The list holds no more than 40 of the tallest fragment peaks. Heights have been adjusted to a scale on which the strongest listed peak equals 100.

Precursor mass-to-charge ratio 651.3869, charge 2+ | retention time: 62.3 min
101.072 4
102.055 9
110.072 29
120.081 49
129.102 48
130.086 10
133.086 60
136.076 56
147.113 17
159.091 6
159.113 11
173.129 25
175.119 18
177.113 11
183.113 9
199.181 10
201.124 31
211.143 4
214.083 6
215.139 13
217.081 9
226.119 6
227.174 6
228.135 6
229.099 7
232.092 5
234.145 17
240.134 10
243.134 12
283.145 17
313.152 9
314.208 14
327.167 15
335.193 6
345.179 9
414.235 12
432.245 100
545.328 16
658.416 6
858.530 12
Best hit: LSGSVSLIIPTSK
Est. probability: 99%
Runners-up: none
Modified residues: none
Chemical formula: C58H104N14O19
Calculated mass: 1300.7602 Da
Mass error: -0.7 ppm
Explained intensity: 54%
Cleavages seen: 9 of 12
Residues the ladder does not order: L1-S2, G3-S4, S6-L7
Interpreted peaks: 147.113 y1, 234.145 y2, 335.193 y3, 432.245 y4, 545.328 y5, 658.416 y6, 858.530 y8, 201.124 b2, 345.179 b4, 129.102 y1-18, 130.086 y1-17, 414.235 y4-18, 183.113 b2-18, 240.134 b3-18, 327.167 b4-18, 173.129 a2, 199.181 internal-LI-28, 211.143 internal-IP, 214.083 internal-SGS-18, 227.174 internal-LI, 232.092 internal-SGS, 314.208 internal-SLI

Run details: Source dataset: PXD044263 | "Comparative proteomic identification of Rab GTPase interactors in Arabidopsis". The sample derives from Arabidopsis thaliana. The sample: strain: Col-0; material: roots; treatment: naphthyl acetic acid; dose: 5 µM; time: 3 days after treatment (17 days growth); medium: 0.3x Murashige and Skoog, 1% sucrose, liquid; extract: anti-GFP co-immunoprecipitation of crosslinked microsomes. The proteins underwent trypsin digestion. The instrument was Q Exactive.